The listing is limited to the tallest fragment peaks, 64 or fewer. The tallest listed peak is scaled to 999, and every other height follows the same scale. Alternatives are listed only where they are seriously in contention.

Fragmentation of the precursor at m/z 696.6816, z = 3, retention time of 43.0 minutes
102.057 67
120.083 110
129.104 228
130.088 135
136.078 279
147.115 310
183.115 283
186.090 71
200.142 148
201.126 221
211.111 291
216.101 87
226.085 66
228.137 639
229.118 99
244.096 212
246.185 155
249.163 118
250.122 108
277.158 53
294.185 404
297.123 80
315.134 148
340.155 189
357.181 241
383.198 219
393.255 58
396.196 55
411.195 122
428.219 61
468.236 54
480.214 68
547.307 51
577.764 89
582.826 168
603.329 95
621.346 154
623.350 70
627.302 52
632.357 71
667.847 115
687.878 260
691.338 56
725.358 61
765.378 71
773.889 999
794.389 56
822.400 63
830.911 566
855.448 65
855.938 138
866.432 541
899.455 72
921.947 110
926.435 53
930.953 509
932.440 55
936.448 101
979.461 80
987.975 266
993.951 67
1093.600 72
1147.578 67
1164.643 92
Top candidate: LNEANPDELRAEDNNVFK (confident, 99%)
Modified residues: none
Theoretical neutral mass: 2086.9920 Da
Backbone bonds with an ion: 13 of 17
Residues whose order the peaks leave open: L9-R10, A11-D13
Marked peaks:
| m/z | ion |
|---|---|
| 102.057 | imm(E) |
| 120.083 | imm(F) |
| 129.104 | y1-H2O |
| 130.088 | y1-NH3 |
| 147.115 | y1 |
| 186.090 | int. AN |
| 200.142 | a2 |
| 211.111 | b2-NH3 |
| 216.101 | int. NE-CO |
| 226.085 | int. NE-H2O |
| 228.137 | b2 |
| 244.096 | int. NE |
| 277.158 | y2-NH3 |
| 294.185 | y2 |
| 297.123 | int. NEA-H2O |
| 315.134 | int. NEA |
| 340.155 | b3-NH3 |
| 357.181 | b3 |
| 393.255 | y3 |
| 411.195 | b4-NH3 |
| 428.219 | b4 |
| 603.329 | y10++ |
| 621.346 | y5 |
| 667.847 | y11++ |
| 725.358 | y12++ |
| 765.378 | y13-NH3++ |
| 773.889 | y13++ |
| 822.400 | y14-NH3++ |
| 830.911 | y14++ |
| 866.432 | y15++ |
| 921.947 | y16-H2O++ |
| 930.953 | y16++ |
| 936.448 | y8 |
| 979.461 | y17-NH3++ |
| 987.975 | y17++ |

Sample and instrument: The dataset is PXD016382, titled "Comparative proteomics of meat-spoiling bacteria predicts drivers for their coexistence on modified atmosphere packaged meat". Experimental condition: material: bacterial cells; medium: meat simulation medium; time: exponential growth phase. Protein cleavage by trypsin. How were the spectra acquired? On Q Exactive HF-X, using HCD.